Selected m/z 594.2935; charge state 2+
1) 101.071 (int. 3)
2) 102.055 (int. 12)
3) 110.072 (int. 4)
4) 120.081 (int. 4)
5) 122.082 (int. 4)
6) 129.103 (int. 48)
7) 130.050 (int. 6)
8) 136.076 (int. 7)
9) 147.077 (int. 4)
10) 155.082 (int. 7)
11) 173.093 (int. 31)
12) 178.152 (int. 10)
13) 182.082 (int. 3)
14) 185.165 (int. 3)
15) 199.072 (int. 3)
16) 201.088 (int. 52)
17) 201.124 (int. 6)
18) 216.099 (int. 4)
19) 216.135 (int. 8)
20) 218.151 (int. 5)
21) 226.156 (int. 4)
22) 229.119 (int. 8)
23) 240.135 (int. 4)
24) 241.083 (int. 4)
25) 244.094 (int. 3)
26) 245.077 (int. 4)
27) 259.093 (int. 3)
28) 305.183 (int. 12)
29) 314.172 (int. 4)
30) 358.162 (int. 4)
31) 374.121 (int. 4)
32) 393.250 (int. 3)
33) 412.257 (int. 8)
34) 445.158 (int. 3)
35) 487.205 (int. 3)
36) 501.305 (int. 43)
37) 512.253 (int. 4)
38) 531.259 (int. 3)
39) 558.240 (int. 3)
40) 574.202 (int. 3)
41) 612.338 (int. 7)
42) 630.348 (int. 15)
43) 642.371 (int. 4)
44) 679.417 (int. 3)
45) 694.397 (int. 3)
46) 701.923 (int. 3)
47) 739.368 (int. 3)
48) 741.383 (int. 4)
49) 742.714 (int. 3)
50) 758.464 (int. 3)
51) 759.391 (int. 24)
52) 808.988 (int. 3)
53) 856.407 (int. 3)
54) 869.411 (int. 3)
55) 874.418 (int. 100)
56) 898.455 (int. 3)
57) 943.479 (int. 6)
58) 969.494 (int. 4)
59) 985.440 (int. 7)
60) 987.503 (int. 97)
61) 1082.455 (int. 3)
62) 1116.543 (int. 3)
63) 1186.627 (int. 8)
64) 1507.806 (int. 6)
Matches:
#1 AEIDEEPVSKA, probability 99%
Formula: C50H82N12O21
Precursor error: +0.6 ppm
Share of listed intensity explained: 71%
Backbone bonds with an ion: 8 of 10
Observed mass: 1186.572 Da
Residues whose order the peaks leave open: P7-V8, K10-A11
Assigned peaks: y8 at 874.42 | y9 at 987.50 | b2 at 201.09 | y5 at 501.31 | a2 at 173.09 | y7 at 759.39 | y6 at 630.35 | y3 at 305.18 | Imm-E at 102.06 | internal-PVSK at 412.26 | internal-SK at 216.14 | internal-ID at 229.12 | y6-H2O at 612.34 | y2-NH3 at 201.12 | y2 at 218.15 | y9-H2O at 969.49 | internal-DE at 245.08 | y7-H2O at 741.38 | internal-DEE at 374.12 | b3 at 314.17 | internal-EID at 358.16 | internal-EE-H2O at 241.08 | internal-EIDE at 487.21 | y8-H2O at 856.41 | b5 at 558.24 | internal-EE at 259.09 | y10 at 1116.54

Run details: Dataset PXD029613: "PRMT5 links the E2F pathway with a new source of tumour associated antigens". Source organism: Homo sapiens. The sample: strain: HCT116; material: colon cancer cells. Digestion: none; peptides measured without protease treatment. Instrument: Orbitrap Fusion Lumos.